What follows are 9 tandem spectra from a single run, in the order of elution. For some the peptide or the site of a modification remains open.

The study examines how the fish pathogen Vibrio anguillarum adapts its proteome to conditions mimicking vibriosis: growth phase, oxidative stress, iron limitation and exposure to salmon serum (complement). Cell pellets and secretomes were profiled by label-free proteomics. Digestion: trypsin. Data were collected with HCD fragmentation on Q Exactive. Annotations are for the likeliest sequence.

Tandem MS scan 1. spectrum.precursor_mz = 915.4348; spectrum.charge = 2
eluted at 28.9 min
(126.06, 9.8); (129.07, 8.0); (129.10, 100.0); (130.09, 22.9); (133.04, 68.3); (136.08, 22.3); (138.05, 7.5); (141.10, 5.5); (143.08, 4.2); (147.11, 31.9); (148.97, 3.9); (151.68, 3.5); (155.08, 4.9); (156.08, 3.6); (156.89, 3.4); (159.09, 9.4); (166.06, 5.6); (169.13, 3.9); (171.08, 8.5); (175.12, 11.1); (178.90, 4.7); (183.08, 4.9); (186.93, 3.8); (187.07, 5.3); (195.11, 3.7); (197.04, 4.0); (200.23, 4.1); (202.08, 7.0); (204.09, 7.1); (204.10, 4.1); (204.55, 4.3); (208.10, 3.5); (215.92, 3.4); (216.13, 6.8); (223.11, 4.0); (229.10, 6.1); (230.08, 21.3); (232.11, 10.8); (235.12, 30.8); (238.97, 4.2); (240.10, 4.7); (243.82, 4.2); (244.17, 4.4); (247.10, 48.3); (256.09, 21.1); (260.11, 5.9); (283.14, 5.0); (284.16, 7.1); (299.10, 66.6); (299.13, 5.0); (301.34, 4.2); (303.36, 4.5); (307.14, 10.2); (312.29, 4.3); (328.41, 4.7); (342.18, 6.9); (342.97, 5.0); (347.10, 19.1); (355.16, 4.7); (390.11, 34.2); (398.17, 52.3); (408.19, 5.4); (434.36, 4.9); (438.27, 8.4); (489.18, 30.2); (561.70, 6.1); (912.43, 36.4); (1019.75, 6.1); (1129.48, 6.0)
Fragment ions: 129.10 y1-H2O; 130.09 y1-NH3; 133.04 imm. C(cam); 136.08 imm. Y; 147.11 y1; 202.08 a2; 230.08 b2; 307.14 y2; 342.18 internal PPF; 390.11 b3; 408.19 y3; 489.18 b4; 912.43 y7
Putative peptide: [+43.0058]-GEC[+57.0215]VLTSKPPFYTC[+57.0215]K 0.85

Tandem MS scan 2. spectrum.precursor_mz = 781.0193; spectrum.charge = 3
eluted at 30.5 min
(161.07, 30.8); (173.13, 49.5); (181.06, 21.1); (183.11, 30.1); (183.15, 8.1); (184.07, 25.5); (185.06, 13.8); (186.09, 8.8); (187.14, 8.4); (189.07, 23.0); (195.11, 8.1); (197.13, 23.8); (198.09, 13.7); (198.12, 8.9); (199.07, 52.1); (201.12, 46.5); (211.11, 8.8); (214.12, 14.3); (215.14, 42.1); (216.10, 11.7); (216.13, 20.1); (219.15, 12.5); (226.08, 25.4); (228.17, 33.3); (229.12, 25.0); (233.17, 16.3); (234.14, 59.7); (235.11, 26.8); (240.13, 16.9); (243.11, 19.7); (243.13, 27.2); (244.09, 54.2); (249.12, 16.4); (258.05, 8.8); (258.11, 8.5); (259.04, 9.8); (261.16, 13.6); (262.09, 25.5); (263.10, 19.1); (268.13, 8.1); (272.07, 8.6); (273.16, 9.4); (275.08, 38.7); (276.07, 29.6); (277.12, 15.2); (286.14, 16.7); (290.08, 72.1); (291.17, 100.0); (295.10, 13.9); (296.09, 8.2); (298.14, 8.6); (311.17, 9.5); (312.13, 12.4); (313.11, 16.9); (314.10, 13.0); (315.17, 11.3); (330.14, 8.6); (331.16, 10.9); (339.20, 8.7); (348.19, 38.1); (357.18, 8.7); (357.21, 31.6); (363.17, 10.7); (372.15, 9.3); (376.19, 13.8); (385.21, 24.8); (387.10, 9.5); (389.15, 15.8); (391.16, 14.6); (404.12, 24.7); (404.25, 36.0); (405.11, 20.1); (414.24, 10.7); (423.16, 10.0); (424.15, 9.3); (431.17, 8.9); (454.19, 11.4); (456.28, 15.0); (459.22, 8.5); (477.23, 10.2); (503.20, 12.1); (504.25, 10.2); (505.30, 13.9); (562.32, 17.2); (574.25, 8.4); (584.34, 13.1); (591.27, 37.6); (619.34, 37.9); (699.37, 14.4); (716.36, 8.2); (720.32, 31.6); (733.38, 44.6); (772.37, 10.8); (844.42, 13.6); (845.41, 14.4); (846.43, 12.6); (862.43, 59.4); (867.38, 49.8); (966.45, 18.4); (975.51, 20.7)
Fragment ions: 161.07 a2; 189.07 b2; 216.13 y2-H2O; 234.14 y2; 331.16 y3-NH3; 348.19 y3; 431.17 b5; 459.22 y4-H2O; 477.23 y4; 574.25 y5-NH3; 591.27 y5; 720.32 y6; 772.37 b8; 867.38 y7; 966.45 y8
Putative peptide: GMGGQEIVTVNC[+57.0215]EVFENENSK 0.99

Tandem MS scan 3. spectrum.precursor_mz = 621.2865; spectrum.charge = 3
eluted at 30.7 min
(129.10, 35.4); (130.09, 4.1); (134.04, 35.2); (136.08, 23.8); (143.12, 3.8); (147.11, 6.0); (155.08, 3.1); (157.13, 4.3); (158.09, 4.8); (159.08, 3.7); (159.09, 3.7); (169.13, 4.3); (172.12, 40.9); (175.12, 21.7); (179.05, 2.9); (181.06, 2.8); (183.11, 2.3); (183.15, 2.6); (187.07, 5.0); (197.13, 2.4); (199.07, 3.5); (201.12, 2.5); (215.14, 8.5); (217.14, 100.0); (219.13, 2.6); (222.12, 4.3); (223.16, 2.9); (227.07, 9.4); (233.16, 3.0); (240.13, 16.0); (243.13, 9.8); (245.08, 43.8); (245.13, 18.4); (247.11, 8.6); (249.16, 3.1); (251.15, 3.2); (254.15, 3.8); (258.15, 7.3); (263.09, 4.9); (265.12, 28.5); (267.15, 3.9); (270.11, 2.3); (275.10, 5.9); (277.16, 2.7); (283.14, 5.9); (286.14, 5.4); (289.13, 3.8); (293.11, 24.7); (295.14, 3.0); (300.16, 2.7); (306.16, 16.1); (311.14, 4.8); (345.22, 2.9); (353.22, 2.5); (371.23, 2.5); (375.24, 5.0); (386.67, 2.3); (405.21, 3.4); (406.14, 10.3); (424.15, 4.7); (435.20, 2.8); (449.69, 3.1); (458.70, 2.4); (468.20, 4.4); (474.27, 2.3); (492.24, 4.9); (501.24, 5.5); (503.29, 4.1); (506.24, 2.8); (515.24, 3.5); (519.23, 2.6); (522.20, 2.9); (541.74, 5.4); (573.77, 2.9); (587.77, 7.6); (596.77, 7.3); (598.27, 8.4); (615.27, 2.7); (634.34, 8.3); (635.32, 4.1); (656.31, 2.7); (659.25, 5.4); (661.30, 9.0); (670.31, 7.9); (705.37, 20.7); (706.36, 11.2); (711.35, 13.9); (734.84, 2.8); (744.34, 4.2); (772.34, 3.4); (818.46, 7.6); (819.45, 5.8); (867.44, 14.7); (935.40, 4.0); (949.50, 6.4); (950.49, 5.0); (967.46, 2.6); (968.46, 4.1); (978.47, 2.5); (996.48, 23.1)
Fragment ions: 134.04 y1; 136.08 imm. Y; 240.13 b2-H2O; 245.08 y2-H2O; 258.15 b2; 263.09 y2; 270.11 internal PGD; 449.69 b8-H2O²⁺; 458.70 b8²⁺; 506.24 b9-H2O²⁺; 515.24 b9²⁺; 522.20 internal PGDHD; 587.77 b10-H2O²⁺; 596.77 b10²⁺; 659.25 internal PGDHDH; 661.30 b11-H2O²⁺; 670.31 y5; 734.84 b12-H2O²⁺
Putative peptide: EKPGDHDHIYFFLED 0.65

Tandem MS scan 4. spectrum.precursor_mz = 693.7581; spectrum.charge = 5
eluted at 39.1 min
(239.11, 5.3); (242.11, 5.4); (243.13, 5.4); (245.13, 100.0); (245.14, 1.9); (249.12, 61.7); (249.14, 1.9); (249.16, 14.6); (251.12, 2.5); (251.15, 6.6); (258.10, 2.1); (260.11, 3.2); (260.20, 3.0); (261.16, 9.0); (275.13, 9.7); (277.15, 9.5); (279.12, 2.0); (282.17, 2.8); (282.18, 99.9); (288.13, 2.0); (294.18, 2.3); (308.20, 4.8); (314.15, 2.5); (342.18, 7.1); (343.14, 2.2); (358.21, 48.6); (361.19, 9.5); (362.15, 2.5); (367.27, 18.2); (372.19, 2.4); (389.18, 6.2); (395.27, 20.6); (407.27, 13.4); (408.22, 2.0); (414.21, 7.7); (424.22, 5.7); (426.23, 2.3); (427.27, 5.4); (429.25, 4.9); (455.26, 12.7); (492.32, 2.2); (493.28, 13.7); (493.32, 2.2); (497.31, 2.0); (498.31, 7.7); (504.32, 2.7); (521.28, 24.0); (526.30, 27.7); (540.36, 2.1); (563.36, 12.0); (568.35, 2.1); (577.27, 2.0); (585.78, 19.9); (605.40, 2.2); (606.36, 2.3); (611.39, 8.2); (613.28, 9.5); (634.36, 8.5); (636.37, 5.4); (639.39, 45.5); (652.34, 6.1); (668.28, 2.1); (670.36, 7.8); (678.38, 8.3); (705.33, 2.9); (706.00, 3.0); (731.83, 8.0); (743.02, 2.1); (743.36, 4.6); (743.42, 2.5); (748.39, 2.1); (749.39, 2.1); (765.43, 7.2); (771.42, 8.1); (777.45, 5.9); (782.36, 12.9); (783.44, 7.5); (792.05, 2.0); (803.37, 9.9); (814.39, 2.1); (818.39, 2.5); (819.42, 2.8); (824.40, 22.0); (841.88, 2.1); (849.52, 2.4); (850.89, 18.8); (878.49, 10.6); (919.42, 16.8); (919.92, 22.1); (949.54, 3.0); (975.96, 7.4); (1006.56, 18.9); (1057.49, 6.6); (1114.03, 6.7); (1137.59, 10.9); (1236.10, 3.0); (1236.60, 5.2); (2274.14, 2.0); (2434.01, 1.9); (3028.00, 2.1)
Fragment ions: 242.11 b3; 361.19 a4; 389.18 b4; 577.27 y9-NH3²⁺; 585.78 y9²⁺; 613.28 y14³⁺; 634.36 b17³⁺; 652.34 b7-H2O; 670.36 b7; 705.33 y16³⁺; 731.83 y11²⁺; 743.02 y17³⁺; 743.36 y17³⁺+i; 765.43 b8-H2O; 782.36 y12²⁺; 783.44 b8; 792.05 y18³⁺; 803.37 y6; 824.40 y19³⁺; 841.88 y13-H2O²⁺; 850.89 y13²⁺; 919.42 y14²⁺; 919.92 y14²⁺+i; 975.96 y15²⁺; 1057.49 y16²⁺; 1114.03 y17²⁺; 1236.10 y19²⁺; 1236.60 y19²⁺+i
Putative peptide: GSPFPLALPLPFLYIHHTYEPNRPC[+57.0215]HSFR picked at isotope +1 0.99

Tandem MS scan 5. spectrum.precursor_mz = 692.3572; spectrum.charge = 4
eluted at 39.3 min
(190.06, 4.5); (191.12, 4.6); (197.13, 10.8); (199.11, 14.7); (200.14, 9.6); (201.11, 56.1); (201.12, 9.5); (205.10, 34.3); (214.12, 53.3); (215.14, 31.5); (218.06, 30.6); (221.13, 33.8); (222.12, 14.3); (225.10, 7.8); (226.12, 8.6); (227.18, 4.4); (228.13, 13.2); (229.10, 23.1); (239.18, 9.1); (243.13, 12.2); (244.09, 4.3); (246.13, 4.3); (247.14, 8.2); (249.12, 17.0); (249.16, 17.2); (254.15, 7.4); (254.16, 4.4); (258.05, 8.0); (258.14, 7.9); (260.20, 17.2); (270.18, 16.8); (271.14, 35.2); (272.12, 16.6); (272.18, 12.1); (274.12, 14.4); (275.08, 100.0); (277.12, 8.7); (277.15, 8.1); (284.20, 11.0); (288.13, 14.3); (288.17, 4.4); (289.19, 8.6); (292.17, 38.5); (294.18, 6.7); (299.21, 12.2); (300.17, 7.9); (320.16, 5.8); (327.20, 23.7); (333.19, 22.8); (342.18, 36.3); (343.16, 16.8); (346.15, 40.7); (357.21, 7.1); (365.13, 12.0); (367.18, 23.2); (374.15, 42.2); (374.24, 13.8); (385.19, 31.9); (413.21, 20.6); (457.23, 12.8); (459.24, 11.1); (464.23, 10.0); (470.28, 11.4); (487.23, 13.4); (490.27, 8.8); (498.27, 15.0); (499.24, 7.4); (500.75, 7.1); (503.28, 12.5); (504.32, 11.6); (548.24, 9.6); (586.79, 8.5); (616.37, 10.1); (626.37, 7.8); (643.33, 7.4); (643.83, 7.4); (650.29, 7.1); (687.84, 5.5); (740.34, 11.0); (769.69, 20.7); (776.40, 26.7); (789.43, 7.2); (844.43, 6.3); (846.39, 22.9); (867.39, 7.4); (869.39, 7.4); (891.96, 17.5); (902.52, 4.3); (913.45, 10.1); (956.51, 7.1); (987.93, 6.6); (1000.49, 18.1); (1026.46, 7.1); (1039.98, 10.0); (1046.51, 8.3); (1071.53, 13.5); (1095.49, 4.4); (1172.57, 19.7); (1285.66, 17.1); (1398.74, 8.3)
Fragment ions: 205.10 b2; 260.20 y2; 300.17 y5-NH3²⁺; 357.21 y3-NH3; 365.13 b3; 374.24 y3; 457.23 y7²⁺; 500.75 y8²⁺; 503.28 y4; 586.79 y10²⁺; 616.37 y5; 643.33 y11²⁺; 643.83 y11²⁺+i; 776.40 y6; 891.96 y15²⁺; 913.45 y7; 1000.49 y8; 1071.53 y9; 1172.57 y10; 1285.66 y11; 1398.74 y12
Putative peptide: GFC[+57.0215]GGVIYKPTWILTASHC[+57.0215]LENIK picked at isotope +2 0.99

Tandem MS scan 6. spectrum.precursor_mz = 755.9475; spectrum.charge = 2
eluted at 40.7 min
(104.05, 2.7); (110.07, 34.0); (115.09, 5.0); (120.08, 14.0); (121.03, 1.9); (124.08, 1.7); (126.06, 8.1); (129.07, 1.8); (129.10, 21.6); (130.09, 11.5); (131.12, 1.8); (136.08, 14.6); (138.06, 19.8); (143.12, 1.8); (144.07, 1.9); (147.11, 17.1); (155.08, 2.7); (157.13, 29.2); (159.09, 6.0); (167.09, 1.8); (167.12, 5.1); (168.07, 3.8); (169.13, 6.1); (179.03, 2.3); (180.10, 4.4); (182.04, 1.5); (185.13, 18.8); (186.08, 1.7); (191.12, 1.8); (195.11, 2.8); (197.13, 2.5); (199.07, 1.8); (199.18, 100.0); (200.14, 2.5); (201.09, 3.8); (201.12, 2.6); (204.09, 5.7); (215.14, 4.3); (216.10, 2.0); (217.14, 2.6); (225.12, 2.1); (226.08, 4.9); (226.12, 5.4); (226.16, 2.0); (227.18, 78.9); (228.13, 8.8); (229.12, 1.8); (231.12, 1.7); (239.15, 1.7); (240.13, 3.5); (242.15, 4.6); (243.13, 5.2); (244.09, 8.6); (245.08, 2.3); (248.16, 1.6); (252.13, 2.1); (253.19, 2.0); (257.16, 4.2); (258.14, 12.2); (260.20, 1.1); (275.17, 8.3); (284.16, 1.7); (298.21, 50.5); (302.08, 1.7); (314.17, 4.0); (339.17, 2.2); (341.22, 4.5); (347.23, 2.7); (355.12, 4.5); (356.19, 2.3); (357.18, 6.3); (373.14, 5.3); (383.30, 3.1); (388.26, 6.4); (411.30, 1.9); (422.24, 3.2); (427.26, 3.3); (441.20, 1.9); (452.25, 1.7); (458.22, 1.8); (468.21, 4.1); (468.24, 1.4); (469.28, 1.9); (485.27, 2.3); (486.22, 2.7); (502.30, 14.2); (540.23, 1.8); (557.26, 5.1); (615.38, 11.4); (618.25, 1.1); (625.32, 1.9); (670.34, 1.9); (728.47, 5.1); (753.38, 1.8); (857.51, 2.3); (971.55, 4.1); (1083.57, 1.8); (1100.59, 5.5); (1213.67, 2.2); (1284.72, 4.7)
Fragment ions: 129.10 y1-H2O; 130.09 y1-NH3; 147.11 y1; 157.13 internal IA-CO; 185.13 internal IA; 199.18 a2; 200.14 internal LN-CO; 215.14 internal IQ[+0.9840]-CO; 216.10 internal Q[+0.9840]N-CO; 227.18 b2; 228.13 internal LN; 242.15 internal LQ; 243.13 internal IQ[+0.9840]; 244.09 internal Q[+0.9840]N; 257.16 y2-H2O; 258.14 y2-NH3; 275.17 y2; 298.21 b3; 314.17 internal AIQ[+0.9840]; 341.22 internal ILN; 355.12 internal Q[+0.9840]NE-H2O; 356.19 internal NLQ; 357.18 internal IQ[+0.9840]N; 373.14 internal Q[+0.9840]NE; 383.30 a4; 388.26 y3; 411.30 b4; 427.26 internal IAIQ[+0.9840]; 469.28 internal LNLQ; 485.27 y4-NH3; 486.22 internal IQ[+0.9840]NE; 502.30 y4; 615.38 y5; 728.47 y6; 857.51 y7; 971.55 y8; 1083.57 y9-NH3; 1100.59 y9; 1213.67 y10; 1284.72 y11
Putative peptide: IIAIQ[+0.9840]NEILNLQK 0.98

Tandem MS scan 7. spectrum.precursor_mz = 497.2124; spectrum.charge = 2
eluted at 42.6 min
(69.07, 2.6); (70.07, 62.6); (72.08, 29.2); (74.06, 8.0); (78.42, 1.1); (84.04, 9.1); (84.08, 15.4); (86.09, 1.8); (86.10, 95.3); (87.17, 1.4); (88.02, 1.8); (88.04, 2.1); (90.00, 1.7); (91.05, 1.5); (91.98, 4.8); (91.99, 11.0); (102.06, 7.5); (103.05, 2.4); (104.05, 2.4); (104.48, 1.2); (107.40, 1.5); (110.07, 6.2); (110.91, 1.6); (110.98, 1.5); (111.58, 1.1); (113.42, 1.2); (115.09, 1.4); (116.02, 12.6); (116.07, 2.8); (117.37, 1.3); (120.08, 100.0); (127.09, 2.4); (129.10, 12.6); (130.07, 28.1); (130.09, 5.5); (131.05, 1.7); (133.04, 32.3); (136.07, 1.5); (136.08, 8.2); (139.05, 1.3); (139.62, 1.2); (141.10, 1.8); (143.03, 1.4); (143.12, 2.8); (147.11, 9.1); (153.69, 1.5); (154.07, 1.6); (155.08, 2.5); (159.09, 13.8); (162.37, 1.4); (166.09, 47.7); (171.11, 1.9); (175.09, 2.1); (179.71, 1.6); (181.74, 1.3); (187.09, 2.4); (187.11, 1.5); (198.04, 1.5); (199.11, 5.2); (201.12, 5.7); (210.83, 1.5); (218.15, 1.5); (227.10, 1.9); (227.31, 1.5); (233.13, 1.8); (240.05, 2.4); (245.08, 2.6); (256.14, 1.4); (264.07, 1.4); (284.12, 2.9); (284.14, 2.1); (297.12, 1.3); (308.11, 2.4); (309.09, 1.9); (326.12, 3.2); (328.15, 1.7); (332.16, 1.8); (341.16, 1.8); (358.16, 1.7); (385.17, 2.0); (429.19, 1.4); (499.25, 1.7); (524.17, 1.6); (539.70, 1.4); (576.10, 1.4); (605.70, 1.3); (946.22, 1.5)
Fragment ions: 70.07 imm. P; 74.06 a1; 84.04 imm. E-H2O; 102.06 imm. E; 120.08 imm. F; 133.04 imm. C(cam); 159.09 imm. W; 166.09 y1; 171.11 a2; 199.11 b2; 284.12 internal PEG; 308.11 y2-H2O; 326.12 y2; 328.15 b3; 341.16 internal GPW; 385.17 b4
Putative peptide: TPEGPWC[+57.0215]F 0.60

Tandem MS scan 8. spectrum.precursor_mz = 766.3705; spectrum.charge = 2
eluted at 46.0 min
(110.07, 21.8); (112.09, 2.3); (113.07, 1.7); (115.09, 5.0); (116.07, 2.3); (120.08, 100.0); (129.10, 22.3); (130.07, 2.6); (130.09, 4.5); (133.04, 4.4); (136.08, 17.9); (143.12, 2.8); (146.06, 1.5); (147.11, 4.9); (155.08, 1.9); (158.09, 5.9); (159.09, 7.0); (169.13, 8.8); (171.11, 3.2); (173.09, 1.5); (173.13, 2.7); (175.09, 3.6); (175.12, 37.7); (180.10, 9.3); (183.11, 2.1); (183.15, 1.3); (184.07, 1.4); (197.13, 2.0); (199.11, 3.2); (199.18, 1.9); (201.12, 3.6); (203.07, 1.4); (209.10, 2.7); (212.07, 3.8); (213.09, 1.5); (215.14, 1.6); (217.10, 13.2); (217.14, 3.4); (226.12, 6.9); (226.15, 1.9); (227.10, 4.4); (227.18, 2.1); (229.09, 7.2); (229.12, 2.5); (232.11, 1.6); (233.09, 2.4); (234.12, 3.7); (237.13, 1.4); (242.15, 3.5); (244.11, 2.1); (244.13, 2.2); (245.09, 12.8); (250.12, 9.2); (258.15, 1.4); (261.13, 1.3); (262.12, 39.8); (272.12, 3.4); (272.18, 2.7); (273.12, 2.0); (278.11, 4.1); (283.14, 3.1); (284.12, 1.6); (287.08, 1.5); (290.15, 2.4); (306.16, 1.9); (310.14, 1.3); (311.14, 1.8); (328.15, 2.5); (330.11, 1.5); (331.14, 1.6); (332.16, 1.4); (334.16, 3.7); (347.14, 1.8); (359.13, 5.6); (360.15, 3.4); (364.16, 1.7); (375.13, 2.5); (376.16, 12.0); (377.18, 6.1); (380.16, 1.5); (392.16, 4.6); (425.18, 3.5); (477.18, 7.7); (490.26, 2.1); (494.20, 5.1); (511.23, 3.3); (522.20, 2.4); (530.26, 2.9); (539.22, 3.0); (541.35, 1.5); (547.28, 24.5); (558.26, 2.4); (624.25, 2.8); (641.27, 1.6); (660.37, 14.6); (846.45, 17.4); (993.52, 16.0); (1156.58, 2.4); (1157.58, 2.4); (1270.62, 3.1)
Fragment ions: 112.09 imm. R-NH3; 120.08 imm. F; 136.08 imm. Y; 143.12 internal IG-CO; 158.09 y1-NH3; 159.09 imm. W; 171.11 internal IG; 173.13 internal LS-CO; 175.12 y1; 183.11 internal LS-H2O; 201.12 internal LS; 203.07 internal SD; 229.09 internal NN; 234.12 a2; 244.11 b2-H2O; 245.09 b2-NH3; 250.12 internal NY-CO; 258.15 internal GLS; 262.12 b2; 273.12 y2-NH3; 278.11 internal NY; 283.14 internal YF-CO; 290.15 y2; 306.16 internal FW-CO; 311.14 internal YF; 334.16 internal FW; 359.13 b3-NH3; 360.15 y3-NH3; 376.16 b3; 377.18 y3; 392.16 internal NNY; 425.18 internal NYF; 490.26 y4; 511.23 a4; 522.20 b4-NH3; 530.26 y5-NH3; 539.22 b4; 547.28 y5; 660.37 y6; 846.45 y7; 993.52 y8; 1156.58 y9; 1157.58 y9+i; 1270.62 y10
Putative peptide: FNNYFWIGLSDR 0.99

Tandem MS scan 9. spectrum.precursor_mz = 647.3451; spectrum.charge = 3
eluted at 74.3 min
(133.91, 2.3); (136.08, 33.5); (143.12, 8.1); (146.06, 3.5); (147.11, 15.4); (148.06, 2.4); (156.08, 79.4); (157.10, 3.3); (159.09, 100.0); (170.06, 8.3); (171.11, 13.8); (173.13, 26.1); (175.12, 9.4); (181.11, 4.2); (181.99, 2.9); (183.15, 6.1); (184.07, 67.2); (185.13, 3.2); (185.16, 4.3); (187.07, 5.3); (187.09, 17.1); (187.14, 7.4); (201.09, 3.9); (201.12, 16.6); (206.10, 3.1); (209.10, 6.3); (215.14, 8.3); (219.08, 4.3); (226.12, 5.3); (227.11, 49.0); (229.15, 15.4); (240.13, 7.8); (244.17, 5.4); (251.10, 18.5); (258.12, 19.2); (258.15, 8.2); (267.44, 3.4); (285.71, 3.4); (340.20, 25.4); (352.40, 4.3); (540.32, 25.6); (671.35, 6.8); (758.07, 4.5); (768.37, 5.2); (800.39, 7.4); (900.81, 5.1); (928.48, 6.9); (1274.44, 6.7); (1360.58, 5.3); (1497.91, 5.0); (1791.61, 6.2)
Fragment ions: 143.12 internal GL-CO; 156.08 y1; 159.09 imm. W; 171.11 internal GL; 173.13 internal SI-CO; 185.13 internal LA; 187.09 b3²⁺; 201.12 internal SI; 209.10 y2-H2O; 219.08 internal MS; 227.11 y2; 240.13 b2-H2O; 258.12 internal WA; 258.15 b2; 340.20 y3; 540.32 y5; 671.35 y6; 800.39 b7; 928.48 y8
Putative peptide: EKDGLWAVLAWMSILAH 0.99